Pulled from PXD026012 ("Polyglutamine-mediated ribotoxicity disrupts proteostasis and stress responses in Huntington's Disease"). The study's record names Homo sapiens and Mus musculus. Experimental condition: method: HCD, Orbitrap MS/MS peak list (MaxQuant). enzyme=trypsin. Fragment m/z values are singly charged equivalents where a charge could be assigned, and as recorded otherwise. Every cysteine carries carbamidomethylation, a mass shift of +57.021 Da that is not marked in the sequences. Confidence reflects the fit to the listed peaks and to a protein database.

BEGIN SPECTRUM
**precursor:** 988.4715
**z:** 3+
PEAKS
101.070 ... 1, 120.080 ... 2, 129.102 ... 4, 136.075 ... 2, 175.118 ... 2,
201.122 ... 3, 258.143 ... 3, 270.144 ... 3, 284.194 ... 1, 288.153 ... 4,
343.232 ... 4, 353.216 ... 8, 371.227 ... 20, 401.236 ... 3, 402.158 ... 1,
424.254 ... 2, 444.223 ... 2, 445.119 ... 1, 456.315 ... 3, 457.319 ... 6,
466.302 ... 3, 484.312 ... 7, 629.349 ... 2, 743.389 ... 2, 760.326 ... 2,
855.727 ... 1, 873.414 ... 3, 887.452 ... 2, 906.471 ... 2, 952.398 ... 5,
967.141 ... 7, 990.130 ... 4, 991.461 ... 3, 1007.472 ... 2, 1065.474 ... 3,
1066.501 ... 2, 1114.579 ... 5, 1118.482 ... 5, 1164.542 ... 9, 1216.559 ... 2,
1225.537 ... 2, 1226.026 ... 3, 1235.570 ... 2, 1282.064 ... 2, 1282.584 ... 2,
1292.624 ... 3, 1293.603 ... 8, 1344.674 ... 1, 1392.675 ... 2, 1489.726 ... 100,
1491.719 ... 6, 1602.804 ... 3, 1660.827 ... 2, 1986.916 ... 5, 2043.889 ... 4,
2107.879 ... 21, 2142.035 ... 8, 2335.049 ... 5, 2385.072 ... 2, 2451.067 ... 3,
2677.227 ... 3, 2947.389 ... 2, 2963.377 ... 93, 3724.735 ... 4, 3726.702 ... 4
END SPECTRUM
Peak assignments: no assignments
Proposed peptide: unidentified
Neutral mass: 2962.393 Da